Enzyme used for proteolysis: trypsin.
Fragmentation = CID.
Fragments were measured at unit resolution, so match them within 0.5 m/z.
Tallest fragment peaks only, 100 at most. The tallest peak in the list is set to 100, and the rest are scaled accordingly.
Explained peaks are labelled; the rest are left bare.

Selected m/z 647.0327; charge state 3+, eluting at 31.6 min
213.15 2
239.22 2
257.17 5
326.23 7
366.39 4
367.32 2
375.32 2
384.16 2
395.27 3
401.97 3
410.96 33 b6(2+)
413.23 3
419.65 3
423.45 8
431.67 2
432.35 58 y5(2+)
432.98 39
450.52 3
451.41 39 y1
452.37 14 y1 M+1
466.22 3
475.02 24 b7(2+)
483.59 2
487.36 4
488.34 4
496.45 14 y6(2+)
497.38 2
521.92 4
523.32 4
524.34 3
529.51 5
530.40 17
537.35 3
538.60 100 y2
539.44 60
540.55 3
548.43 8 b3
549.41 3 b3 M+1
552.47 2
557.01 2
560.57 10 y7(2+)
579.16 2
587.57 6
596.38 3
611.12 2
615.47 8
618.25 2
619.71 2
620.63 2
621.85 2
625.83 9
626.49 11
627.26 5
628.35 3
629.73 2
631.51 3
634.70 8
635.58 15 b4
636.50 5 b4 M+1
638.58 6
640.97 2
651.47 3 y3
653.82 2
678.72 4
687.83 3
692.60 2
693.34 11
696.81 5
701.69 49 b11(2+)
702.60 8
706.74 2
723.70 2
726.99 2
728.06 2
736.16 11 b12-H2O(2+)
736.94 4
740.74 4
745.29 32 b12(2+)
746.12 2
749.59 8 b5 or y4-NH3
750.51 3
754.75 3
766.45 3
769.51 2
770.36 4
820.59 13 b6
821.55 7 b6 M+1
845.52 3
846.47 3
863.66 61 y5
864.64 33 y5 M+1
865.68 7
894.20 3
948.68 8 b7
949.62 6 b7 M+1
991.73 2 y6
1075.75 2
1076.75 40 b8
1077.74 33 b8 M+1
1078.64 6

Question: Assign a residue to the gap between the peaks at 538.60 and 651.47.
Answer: Observed 112.87, residue mass 113.08, matched to leucine or isoleucine (L/I).

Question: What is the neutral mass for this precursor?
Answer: Subtract 1.00728 from the m/z and multiply the result by 3: 1938.076 Da.

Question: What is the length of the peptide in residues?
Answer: Number of residues: 13.

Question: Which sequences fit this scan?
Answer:
- (+304.21)-GSVSNAQQPDLSK(+304.21) (0.99)